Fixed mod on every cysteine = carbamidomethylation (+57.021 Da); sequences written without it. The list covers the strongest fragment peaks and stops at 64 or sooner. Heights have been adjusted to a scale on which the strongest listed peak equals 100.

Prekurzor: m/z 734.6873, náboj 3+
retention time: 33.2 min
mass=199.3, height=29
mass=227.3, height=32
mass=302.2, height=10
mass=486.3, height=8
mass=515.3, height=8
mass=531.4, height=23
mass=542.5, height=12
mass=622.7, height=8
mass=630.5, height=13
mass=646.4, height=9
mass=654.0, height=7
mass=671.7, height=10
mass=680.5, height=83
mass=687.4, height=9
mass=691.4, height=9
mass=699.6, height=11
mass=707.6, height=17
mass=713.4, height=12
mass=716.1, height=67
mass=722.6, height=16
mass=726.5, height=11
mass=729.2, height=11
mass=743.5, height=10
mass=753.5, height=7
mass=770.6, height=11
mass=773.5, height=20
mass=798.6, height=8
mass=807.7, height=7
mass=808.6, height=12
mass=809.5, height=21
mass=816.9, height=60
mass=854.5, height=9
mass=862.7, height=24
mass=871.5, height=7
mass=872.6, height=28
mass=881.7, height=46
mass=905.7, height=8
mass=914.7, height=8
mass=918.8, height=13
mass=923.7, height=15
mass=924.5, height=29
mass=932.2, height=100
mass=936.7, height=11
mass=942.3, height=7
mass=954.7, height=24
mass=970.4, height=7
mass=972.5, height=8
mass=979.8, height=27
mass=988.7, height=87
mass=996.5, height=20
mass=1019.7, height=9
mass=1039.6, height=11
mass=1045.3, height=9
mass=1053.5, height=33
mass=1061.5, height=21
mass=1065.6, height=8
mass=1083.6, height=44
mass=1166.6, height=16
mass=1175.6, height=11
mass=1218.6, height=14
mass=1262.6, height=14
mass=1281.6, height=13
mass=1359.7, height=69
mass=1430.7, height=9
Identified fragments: 932.2 = y_16^2; 988.7 = y_17^2; 680.5 = y_11^2; 1359.7 = y_11; 716.1 = y_12^2; 816.9 = y_14^2; 881.7 = y_15^2; 227.3 = b_2; 924.5 = y_7; 199.3 = a_2; 531.4 = y_4; 1061.5 = y_8; 809.5 = y_6; 773.5 = y_13^2; 1262.6 = y_10; 1175.6 = y_9; 1430.7 = y_12; 1045.3 = y_18^2; 646.4 = y_5
Peptide call: LLLTESDAPSNHDYDAVWR (99%)
Modifications: none
Elemental formula: C97H144N26O33
Mass error: +0.5 ppm
Explained intensity: 56%
Backbone bonds with an ion: 15 of 18
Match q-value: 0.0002

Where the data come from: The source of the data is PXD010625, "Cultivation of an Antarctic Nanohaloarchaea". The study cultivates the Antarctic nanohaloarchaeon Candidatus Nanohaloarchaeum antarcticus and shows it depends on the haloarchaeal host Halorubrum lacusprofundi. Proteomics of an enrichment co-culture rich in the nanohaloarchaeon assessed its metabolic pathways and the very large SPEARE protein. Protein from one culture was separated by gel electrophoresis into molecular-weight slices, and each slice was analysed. Recorded for this sample: run type: fraction series; organism: Candidatus Nanohaloarchaeum antarcticus with Halorubrum lacusprofundi (enrichment co-culture); material: cells (whole cell protein extract); extract: SDS-PAGE gel slice, in-gel trypsin digest; fraction: gel slice 52-95 kDa. Enzyme used for proteolysis: trypsin. Note that the instrument was Orbitrap Fusion Lumos. Fragment masses are of low resolution, good to about 0.5 m/z.